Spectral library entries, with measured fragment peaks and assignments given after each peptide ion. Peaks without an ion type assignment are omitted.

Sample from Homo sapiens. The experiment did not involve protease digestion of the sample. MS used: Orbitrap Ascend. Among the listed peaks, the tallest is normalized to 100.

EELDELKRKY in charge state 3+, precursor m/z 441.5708
217.08 5 internal DE-CO
231.10 7 a2
241.08 8 b2-H2O
245.08 6 internal DE
354.23 6 y5²⁺
409.75 14 y6-H2O²⁺
418.75 4 y6²⁺
435.57 5 p-H2O³⁺
466.28 8 y3
467.76 6 y7-NH3²⁺
524.29 3 y8-NH3²⁺
594.37 11 y4
597.33 5 y9²⁺
707.45 6 y5
951.53 100 y7
1064.61 72 y8
1175.64 14 y9-H2O
Certainty: 99%

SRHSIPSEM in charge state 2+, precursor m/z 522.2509
150.06 6 y1
157.10 3 internal PS-CO
167.08 3 internal PS-H2O
185.09 5 internal PS
217.08 5 internal SE
261.09 13 y2-H2O
279.10 3 y2
296.12 12 internal PSE-H2O
314.13 9 internal PSE
348.12 3 y3-H2O
366.13 4 y3
374.20 3 b7-H2O²⁺
383.20 4 b7²⁺
438.72 6 b8-H2O²⁺
445.18 3 y4-H2O
447.73 6 b8²⁺
463.19 52 y4
468.23 6 b4
553.32 30 a5
563.30 5 b5-H2O
581.32 100 b5
737.40 2 a7
747.39 6 b7-H2O
765.40 12 b7
866.45 4 a8
894.44 20 b8
Certainty: 99%

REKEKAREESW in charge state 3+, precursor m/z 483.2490
159.09 5 Imm-W
205.10 2 y1
263.14 14 b4-H2O²⁺
292.13 3 y2
414.25 2 b3
477.58 2 p-NH3³⁺
514.29 3 b8²⁺
777.36 4 y6
905.44 3 y7
1156.61 11 b9
1225.63 21 b10-H2O
1243.64 22 b10
1447.73 100 p
Certainty: 99%

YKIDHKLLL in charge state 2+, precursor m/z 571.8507
110.07 8 Imm-H
136.08 73 Imm-Y
245.19 12 y2
292.17 18 b2
393.22 5 b6²⁺
405.25 9 b3
426.27 5 y7²⁺
440.76 6 b7-H2O²⁺
494.27 13 internal KIDH
497.30 8 b8-H2O²⁺
623.43 11 y5
720.44 26 y6-H2O
738.45 12 y6
785.43 9 b6
833.52 7 y7-H2O
851.53 46 y7
898.51 44 b7
979.63 11 y8
1011.60 100 b8
Certainty: 99%